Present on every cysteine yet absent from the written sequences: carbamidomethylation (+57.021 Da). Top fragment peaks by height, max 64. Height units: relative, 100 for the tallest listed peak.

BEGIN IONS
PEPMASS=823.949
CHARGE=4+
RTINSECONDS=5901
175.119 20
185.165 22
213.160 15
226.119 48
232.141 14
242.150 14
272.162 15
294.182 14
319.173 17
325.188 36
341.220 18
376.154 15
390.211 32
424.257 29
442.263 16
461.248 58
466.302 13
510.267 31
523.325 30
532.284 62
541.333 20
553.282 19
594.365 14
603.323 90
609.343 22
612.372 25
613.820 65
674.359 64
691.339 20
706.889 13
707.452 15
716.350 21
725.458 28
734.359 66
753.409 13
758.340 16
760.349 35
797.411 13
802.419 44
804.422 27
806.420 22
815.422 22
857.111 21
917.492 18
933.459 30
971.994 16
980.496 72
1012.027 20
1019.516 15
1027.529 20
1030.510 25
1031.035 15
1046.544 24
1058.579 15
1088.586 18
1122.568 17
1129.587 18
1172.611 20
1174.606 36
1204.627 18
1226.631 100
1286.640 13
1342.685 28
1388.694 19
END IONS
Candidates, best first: {"VLQTVALPQVNAVPQQGHSVPPVMQAAAAASGR": "firm"}
Modifications: none | Elemental formula: C143H238N44O43S | Calculated monoisotopic mass: 3291.7510 Da | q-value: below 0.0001 | Taxon: Mycobacterium tuberculosis | Measured neutral mass: 3291.767 Da
Ions assigned: y13+ at 1226.63; y7+ at 603.32; y20++ at 980.50; y13++ at 613.82; y8+ at 674.36; y6+ at 532.28; y5+ at 461.25; internal-PQ at 226.12; y9+ at 802.42; internal-PQV at 325.19; y4+ at 390.21; internal-PQVNA at 510.27; b5-H2O+ at 523.33; y10+ at 933.46; b4-H2O+ at 424.26; b7+ at 725.46; b6+ at 612.37; a2+ at 185.17; y1+ at 175.12; b5+ at 541.33; internal-PPVMQ at 553.28; y12+ at 1129.59; b3+ at 341.22; y3+ at 319.17; y23++ at 1122.57; b4+ at 442.26; b2+ at 213.16; b7-H2O+ at 707.45; internal-TVA at 272.16; internal-VPP at 294.18; b6-H2O+ at 594.37; y2+ at 232.14; internal-LQ at 242.15
Likely interfering peptide: LM(+15.99)DVQELLSDSGIGR [z=2] - b3+ at 376.15; y7+ at 691.34; y8+ at 804.42; y10+ at 1046.54; y11+ at 1174.61

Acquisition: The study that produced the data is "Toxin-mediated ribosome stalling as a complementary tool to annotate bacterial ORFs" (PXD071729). Species of origin: Mycobacterium tuberculosis H37Rv. The digestion used trypsin. Spectra from Orbitrap Eclipse.